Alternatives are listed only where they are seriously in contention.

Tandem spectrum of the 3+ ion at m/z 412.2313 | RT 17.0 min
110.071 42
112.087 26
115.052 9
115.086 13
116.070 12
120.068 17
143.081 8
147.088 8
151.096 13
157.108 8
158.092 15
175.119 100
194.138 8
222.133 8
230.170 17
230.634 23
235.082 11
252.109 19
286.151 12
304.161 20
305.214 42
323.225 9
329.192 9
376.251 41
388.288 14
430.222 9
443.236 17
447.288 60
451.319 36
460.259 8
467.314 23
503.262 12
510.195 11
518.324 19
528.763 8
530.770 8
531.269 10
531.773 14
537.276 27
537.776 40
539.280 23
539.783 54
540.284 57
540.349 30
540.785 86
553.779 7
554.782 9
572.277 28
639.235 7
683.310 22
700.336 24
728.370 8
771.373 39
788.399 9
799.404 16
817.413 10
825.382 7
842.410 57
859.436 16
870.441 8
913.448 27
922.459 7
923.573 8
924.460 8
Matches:
* (+304.21)-AAAQERER [99%]
Modified residues: a TMTpro tag on the N-terminus
Formula: C44[13C]7H88N16[15N]2O17
Calculated mass: 1233.6750 Da
Precursor mass error: -2.4 ppm
Matched intensity: 42%
Protein match: Caldesmon (CALD1, Q05682)
Location: 301-308
Observed mass: 1233.672 Da
Order not shown by the fragments: Q4-E5
Fragment annotation: 112.087 -> imm R-NH3; 157.108 -> y1-H2O; 158.092 -> y1-NH3; 175.119 -> y1; 230.634 -> y3(2+); 286.151 -> y2-H2O; 304.161 -> y2; 305.214 -> intact tag; 376.251 -> b1; 430.222 -> y7(2+); 443.236 -> y3-NH3; 447.288 -> b2; 460.259 -> y3; 518.324 -> b3; 572.277 -> y4-NH3; 700.336 -> y5-NH3; 771.373 -> y6-NH3; 788.399 -> y6; 842.410 -> y7-NH3; 859.436 -> y7

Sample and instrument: The sample under study is from Homo sapiens. Protease for the digest: trypsin. Fragmentation was carried out by HCD, with Orbitrap Exploris 480 as the instrument.